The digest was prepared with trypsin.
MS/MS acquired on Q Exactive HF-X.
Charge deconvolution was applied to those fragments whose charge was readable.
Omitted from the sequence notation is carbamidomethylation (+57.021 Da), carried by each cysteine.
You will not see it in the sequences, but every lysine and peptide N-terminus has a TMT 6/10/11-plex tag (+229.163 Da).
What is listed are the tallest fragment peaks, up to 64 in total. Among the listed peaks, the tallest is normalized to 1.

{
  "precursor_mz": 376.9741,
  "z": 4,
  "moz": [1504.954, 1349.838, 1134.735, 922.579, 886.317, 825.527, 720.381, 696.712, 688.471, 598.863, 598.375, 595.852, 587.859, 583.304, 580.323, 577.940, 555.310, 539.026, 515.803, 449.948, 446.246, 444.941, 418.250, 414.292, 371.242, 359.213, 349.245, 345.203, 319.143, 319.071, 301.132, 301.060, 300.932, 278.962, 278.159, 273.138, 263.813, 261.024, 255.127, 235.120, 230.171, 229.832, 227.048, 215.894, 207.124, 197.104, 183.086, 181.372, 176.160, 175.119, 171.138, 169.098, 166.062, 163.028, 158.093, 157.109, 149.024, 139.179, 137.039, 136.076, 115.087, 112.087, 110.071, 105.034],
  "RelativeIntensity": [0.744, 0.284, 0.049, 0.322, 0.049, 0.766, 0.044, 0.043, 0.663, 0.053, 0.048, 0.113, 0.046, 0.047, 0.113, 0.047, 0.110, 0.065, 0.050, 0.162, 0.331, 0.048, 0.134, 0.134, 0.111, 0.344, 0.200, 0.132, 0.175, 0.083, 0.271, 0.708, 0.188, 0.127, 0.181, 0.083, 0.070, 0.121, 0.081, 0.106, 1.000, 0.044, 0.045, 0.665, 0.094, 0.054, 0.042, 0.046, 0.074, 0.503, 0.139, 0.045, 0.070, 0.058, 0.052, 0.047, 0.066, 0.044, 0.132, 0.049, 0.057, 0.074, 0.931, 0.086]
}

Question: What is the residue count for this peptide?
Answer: 9 residues.

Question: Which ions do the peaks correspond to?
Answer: 175.119 (y1+ +R); 688.471 (y4+ +GVK); 825.527 (y5+ +H); 922.579 (y6+ +P); 359.213 (b1+ +E); 446.246 (b2+ +S); 583.304 (b3+ +H); 157.109 (y1-H2O+); 158.093 (y1-NH3+); 418.250 (a2+); 555.310 (a3+); 110.071 (imm H); 112.087 (imm R-NH3); 230.171 (cleaved tag)

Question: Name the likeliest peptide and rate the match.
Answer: ESHPHGVKR
Match confidence: near certain